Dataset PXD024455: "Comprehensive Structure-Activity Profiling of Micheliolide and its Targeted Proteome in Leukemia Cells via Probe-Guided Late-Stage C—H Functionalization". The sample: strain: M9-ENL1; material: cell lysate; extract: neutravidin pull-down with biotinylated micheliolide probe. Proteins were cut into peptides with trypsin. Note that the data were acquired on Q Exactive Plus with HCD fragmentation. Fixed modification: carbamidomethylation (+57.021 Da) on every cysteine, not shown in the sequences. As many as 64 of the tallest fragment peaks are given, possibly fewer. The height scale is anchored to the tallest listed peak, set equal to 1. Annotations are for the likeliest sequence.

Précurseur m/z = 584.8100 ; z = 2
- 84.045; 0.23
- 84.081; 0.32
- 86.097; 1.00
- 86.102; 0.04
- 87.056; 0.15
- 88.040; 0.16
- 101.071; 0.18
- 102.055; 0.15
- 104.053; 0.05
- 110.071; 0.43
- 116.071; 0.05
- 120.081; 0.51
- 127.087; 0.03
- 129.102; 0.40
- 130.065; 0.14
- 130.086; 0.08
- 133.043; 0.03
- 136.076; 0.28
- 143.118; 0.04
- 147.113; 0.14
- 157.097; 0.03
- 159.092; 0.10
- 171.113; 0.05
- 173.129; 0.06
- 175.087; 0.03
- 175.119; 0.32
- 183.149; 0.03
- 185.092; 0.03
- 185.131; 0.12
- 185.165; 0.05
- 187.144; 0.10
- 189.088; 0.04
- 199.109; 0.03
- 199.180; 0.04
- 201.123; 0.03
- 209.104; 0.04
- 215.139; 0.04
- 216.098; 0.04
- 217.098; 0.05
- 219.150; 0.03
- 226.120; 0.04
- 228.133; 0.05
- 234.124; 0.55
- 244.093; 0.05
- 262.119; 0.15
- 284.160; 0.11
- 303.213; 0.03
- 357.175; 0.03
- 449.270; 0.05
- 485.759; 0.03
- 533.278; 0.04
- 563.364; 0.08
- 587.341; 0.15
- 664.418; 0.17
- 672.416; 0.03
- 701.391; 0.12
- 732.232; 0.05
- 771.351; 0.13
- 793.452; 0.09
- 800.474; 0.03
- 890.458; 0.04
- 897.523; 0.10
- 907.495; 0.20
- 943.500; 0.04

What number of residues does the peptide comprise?
Its length is 9 residues.

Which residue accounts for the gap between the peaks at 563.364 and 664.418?
Gap 101.054: threonine (T), residue mass 101.048.

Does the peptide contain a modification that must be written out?
None to report.

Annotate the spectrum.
{"imm(E-H2O)": 84.045, "imm(K-NH3)": 84.081, "imm(L/I)": 86.097, "a1+": 87.056, "imm(E)": 102.055, "imm(F)": 120.081, "y1+": 175.119, "internal NE-CO": 216.098, "a2+": 234.124, "internal NE": 244.093, "b2+": 262.119, "y2+": 303.213, "y4+": 563.364, "y5+": 664.418, "y6+": 793.452, "y7-NH3+": 890.458, "y7+": 907.495}

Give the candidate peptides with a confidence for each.
NFNETFLKR
Match confidence: 0.99

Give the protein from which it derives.
N-alpha-acetyltransferase 15, NatA auxiliary subunit (NAA15, Q9BXJ9), residues 749 to 757.